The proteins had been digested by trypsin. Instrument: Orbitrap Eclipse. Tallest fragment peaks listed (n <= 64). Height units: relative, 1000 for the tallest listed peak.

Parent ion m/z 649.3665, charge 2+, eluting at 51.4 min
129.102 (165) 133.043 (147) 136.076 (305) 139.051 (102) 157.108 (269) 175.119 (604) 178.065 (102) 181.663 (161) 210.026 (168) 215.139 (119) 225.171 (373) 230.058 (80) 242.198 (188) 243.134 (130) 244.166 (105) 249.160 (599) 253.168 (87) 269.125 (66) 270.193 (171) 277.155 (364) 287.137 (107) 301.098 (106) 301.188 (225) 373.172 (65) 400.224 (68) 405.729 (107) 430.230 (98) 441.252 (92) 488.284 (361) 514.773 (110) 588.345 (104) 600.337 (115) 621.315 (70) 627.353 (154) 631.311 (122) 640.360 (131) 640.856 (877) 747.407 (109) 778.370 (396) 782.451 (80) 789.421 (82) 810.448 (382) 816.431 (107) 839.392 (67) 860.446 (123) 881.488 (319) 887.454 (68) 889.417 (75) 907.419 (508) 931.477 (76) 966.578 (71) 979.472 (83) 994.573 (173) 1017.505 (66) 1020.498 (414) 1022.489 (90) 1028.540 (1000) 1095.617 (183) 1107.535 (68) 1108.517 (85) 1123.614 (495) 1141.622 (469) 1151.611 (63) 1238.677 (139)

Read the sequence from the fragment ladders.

Neutral mass 1296.718 Da (precursor m/z 649.3665, 2+).

y ions read from the C-terminal end; the starting point is water plus a proton (19.018):
y1 175.119: +156.101 = R
y 488.284: +313.165 = a gap, not read here
y 789.421: +301.137 = a gap, not read here
y 860.446: +71.025 = A
y 931.477: +71.031 = A
y 1028.540: +97.063 = P
y 1141.622: +113.082 = L/I
Taking the last y ion from MH+ leaves 156.10 = R

Series: b; read from: N-terminus; start: a proton (1.007):
b2 270.193: +269.186 = a gap that could be L/I + R
b 810.448: +540.255 = a gap, not read here
b 881.488: +71.040 = A
b 994.573: +113.085 = L/I
b 1123.614: +129.041 = E
Step from the last b ion to MH+ less water: 156.10 = R

Combined: RLPAA[gap 301.137]ALER. These steps give only the mass of each gap. Any L could be I.

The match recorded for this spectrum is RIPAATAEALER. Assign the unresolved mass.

The gap of 301.137 is TAE, calculated 301.127.
The peptide's calculated mass is 1296.715 Da.

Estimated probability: 0.99
Peak labels:
| m/z | ion |
|---|---|
| 175.119 | y1 |
| 488.284 | y4 |
| 789.421 | y7 |
| 860.446 | y8 |
| 931.477 | y9 |
| 1028.540 | y10 |
| 514.773 | y10 2+ |
| 1141.622 | y11 |
| 270.193 | b2 |
| 810.448 | b8 |
| 405.729 | b8 2+ |
| 881.488 | b9 |
| 441.252 | b9 2+ |
| 994.573 | b10 |
| 1123.614 | b11 |
| 157.108 | y1-H2O |
| 287.137 | y2-NH3 |
| 400.224 | y3-NH3 |
| 253.168 | b2-NH3 |
| 242.198 | a2 |
| 782.451 | a8 |
| 966.578 | a10 |
| 1095.617 | a11 |
| 640.360 | prec-H2O 2+ |
| 640.856 | prec-NH3 2+ |
| 215.139 | int. LE-CO |
| 243.134 | int. LE |
| 373.172 | int. ATAE |